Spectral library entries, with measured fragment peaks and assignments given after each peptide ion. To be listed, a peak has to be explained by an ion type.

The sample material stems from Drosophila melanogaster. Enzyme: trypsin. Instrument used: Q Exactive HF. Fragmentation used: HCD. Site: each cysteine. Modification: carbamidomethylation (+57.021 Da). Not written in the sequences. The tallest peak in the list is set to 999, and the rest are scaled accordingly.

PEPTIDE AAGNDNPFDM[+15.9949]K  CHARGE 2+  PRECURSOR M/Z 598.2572
84.08  606 immonium K-NH3 | 87.06  204 immonium N |
115.09  907 a2 | 120.08  166 immonium F |
129.10  610 y1-H2O | 130.09  179 y1-NH3 |
143.08  721 b2 | 147.11  266 y1 |
230.15  139 y2-CH4SO | 294.15  757 y2 |
409.18  255 y3 | 589.30  611 y5-CH4SO |
653.30  999 y5 | 767.34  182 y6 |
989.43  126 y9-CH4SO
Estimated confidence: 0.99

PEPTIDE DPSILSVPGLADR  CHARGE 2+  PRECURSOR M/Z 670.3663
173.13  138 SI-CO internal | 175.12  520 y1 |
185.09  161 a2 | 187.11  48 SV internal |
195.08  73 b2-H2O | 201.12  117 SI internal |
213.09  149 b2 | 282.11  817 b3-H2O |
298.18  135 PSI internal | 300.12  407 b3 |
385.21  116 a4 | 395.19  314 b4-H2O |
413.21  65 b4 | 474.26  61 y4 |
526.29  124 b5 | 595.31  62 b6-H2O |
611.31  47 y6-NH3 | 628.34  850 y6 |
727.41  181 y7 | 814.44  758 y8 |
927.53  999 y9 | 1040.60  136 y10 |
1127.64  113 y11
Estimated confidence: 0.99